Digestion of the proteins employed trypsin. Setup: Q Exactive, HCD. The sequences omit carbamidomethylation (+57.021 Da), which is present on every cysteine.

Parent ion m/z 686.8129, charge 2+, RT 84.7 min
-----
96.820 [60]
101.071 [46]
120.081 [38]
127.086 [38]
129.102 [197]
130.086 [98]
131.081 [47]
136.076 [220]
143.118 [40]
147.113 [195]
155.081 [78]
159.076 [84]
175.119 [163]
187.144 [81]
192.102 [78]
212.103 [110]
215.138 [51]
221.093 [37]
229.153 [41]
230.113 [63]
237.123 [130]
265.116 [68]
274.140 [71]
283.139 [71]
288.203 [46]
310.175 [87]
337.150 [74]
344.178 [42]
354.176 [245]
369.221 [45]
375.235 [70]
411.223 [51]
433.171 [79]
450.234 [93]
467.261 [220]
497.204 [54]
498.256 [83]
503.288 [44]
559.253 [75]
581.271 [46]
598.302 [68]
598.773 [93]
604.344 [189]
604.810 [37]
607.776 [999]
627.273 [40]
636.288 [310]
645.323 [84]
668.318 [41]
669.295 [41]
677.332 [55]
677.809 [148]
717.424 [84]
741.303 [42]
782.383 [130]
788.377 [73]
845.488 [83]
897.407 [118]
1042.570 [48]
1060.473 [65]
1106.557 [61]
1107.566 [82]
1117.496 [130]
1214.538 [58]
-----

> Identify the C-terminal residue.
K = lysine.

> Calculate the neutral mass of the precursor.
From (m/z − 1.00728) × 2 we get 1371.611 Da.

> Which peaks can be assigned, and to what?
147.113 = y1 | 310.175 = y2 | 411.223 = y3 | 498.256 = y4 | 645.323 = y5 | 782.383 = y6 | 897.407 = y7 | 1060.473 = y8 | 1117.496 = y9 | 559.253 = y9^2 | 1214.538 = y10 | 607.776 = y10^2 | 636.288 = y11^2 | 159.076 = b2 | 129.102 = y1-H2O | 130.086 = y1-NH3 | 598.773 = y10-H2O^2 | 131.081 = a2 | 677.809 = precursor-H2O^2 | 127.086 = GP-CO internal | 155.081 = GP internal | 212.103 = GPG internal | 221.093 = GY internal | 237.123 = TY-CO internal | 265.116 = TY internal | 433.171 = PGYD internal | 120.081 = imm. F | 136.076 = imm. Y

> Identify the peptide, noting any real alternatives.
{"TGPGYDHFSTYK": "99%"}

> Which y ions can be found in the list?
y1, y2, y3, y4, y5, y6, y7, y8, y9, y10 and y11.

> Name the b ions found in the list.
b2.